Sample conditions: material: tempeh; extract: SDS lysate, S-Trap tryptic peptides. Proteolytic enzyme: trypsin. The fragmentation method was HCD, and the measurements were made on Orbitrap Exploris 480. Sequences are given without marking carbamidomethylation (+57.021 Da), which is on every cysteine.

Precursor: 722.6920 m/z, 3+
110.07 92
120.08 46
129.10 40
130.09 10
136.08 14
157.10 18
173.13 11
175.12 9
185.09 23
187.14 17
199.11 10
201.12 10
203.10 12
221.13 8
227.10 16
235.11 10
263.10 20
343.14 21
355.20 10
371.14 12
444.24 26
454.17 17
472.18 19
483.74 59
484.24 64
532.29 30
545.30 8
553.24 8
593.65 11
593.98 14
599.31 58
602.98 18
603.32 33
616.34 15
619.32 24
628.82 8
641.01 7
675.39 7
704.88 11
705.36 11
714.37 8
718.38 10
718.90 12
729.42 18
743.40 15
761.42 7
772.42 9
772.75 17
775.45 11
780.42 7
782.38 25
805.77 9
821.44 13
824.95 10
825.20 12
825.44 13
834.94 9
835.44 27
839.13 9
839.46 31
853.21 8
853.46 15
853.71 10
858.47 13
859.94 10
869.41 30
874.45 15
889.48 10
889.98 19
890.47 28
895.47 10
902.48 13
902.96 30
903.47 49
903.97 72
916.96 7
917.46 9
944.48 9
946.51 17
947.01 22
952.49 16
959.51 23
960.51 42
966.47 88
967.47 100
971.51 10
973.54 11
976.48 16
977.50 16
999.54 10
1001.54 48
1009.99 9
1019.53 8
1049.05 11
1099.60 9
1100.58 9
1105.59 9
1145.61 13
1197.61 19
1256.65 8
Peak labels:
mz,ion
120.08,imm. F
175.12,y1
235.11,a2
263.10,b2
599.31,y5-NH3
616.34,y5
729.42,y6
858.47,y7
859.94,y15++
916.96,y16++
917.46,y16++ M+1
952.49,y17++
959.51,y8
1009.99,y18++
1145.61,y10
Putative peptide: FDANCDGKISVTELDNVLR (probable, 90%)
Modified residues: only the fixed ones | Calculated mass: 2165.0423 Da | Error: +5.5 ppm | Share of listed intensity explained: 14% | Cleavages seen: 10 of 18 | Precursor neutral mass: 2165.054 Da | Order not shown by the fragments: C5-I9, S10-V11, D15-L18